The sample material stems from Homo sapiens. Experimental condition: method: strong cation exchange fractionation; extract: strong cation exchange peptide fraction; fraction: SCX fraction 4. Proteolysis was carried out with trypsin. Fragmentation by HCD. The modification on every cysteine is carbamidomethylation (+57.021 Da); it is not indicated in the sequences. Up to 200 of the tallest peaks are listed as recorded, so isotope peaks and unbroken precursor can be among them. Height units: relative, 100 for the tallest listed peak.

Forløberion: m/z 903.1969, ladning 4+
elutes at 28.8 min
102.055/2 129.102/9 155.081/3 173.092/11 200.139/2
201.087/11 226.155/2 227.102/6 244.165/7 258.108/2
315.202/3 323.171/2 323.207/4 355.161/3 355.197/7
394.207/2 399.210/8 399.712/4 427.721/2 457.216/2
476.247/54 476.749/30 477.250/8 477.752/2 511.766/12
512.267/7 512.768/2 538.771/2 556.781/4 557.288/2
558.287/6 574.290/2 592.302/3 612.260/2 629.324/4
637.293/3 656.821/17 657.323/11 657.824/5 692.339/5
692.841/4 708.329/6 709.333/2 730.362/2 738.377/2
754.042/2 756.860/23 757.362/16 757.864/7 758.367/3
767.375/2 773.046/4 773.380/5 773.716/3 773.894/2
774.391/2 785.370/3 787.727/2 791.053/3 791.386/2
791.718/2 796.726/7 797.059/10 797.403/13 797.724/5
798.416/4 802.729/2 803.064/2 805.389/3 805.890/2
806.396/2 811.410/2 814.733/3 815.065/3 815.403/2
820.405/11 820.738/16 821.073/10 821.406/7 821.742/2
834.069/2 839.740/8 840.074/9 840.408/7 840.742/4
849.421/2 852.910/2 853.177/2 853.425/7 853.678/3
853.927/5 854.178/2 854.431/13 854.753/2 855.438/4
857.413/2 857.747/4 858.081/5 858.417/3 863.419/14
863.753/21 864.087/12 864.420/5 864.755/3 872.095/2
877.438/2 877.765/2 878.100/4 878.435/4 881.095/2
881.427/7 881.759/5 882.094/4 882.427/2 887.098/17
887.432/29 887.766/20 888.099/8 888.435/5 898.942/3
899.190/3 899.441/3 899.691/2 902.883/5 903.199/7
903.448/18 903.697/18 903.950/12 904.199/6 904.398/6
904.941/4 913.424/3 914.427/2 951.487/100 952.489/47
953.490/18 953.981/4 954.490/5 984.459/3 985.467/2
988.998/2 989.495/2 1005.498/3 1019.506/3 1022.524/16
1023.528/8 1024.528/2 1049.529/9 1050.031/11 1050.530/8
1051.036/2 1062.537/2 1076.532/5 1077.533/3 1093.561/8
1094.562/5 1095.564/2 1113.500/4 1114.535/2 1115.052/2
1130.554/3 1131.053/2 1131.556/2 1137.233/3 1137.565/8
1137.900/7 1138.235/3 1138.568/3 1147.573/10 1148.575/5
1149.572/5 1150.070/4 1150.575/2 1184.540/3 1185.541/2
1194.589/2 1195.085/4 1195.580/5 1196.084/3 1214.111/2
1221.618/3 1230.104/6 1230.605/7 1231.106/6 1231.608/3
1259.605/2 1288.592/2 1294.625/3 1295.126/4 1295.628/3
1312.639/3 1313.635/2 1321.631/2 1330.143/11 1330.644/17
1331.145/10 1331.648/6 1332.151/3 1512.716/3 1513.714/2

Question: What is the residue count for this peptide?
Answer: 37 residues.

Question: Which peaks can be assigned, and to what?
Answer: Imm-E = 102.055, y1-H2O+ = 129.102, PG internal = 155.081, a2+ = 173.092, AK internal = 200.139, b2+ = 201.087, y2-H2O+ = 226.155, EP internal = 227.102, y2+ = 244.165, EQ internal = 258.108, y3+ = 315.202, APGP internal = 323.171, PPK internal = 323.207, PEQ internal = 355.161, PEK internal = 355.197, PGPAA internal = 394.207, y9++ = 399.210, y9++ iso1 = 399.712, y10++ = 427.721, b9++ = 457.216, y11++ = 476.247, y11++ iso1 = 476.749, y11++ iso2 = 477.250, y11++ iso3 = 477.752, y12++ = 511.766, y12++ iso1 = 512.267, y12++ iso2 = 512.768, y13-NH3++ = 538.771, y6+ = 558.287, PEQEQ internal = 612.260, y7+ = 629.324, b13++ = 656.821, b13++ iso1 = 657.323, b13++ iso2 = 657.824, b14++ = 692.339, b14++ iso1 = 692.841, b22+++ = 754.042, b15++ = 756.860, b15++ iso1 = 757.362, b15++ iso2 = 757.864, b15++ iso3 = 758.367, b7+ = 785.370, b16++ = 805.389, b16++ iso1 = 805.890, b16++ iso2 = 806.396, b24+++ = 839.740, b24+++ iso1 = 840.074, b24+++ iso2 = 840.408, b24+++ iso3 = 840.742, y18++ = 852.910, y35++++ = 853.177, y35++++ iso1 = 853.425, y35++++ iso2 = 853.678, y35++++ iso3 = 853.927, y10+ = 854.431, y10+ iso1 = 855.438, b25+++ = 863.419, b25+++ iso1 = 863.753, b25+++ iso2 = 864.087, b25+++ iso3 = 864.420, b26+++ = 887.098, b26+++ iso1 = 887.432, b26+++ iso2 = 887.766, b26+++ iso3 = 888.099, precursor-NH3++++ = 898.942, precursor-NH3++++ iso1 = 899.190, precursor-NH3++++ iso2 = 899.441, precursor-NH3++++ iso3 = 899.691, precursor++++ = 903.199, precursor++++ iso1 = 903.448, precursor++++ iso2 = 903.697, precursor++++ iso3 = 903.950, b9+ = 913.424, b9+ iso1 = 914.427, y11+ = 951.487, y11+ iso1 = 952.489, y11+ iso2 = 953.490, y11+ iso3 = 954.490, b10+ = 984.459, b10+ iso1 = 985.467, y12-NH3+ = 1005.498, y12+ = 1022.524, y12+ iso1 = 1023.528, y12+ iso2 = 1024.528, y22++ = 1049.529, y22++ iso1 = 1050.031, y22++ iso2 = 1050.530, y22++ iso3 = 1051.036, y13-NH3+ = 1076.532, y13-NH3+ iso1 = 1077.533, y13+ = 1093.561, y13+ iso1 = 1094.562, y13+ iso2 = 1095.564, b11+ = 1113.500, b22++ = 1130.554, b22++ iso1 = 1131.053, b22++ iso2 = 1131.556, y35+++ = 1137.233, y35+++ iso1 = 1137.565, y35+++ iso2 = 1137.900, y35+++ iso3 = 1138.235, b12+ = 1184.540, b12+ iso1 = 1185.541, y14+ = 1221.618, b25++ = 1294.625, b25++ iso1 = 1295.126, b25++ iso2 = 1295.628, b13+ = 1312.639, b13+ iso1 = 1313.635, b26-NH3++ = 1321.631, b26++ = 1330.143, b26++ iso1 = 1330.644, b26++ iso2 = 1331.145, b26++ iso3 = 1331.648, b15+ = 1512.716, b15+ iso1 = 1513.714

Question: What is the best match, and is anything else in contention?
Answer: AEPEKTEGAAEAKAEPPKAPEQEQAAPGPAAGGEAPK
Assignment confidence: near certain, 99%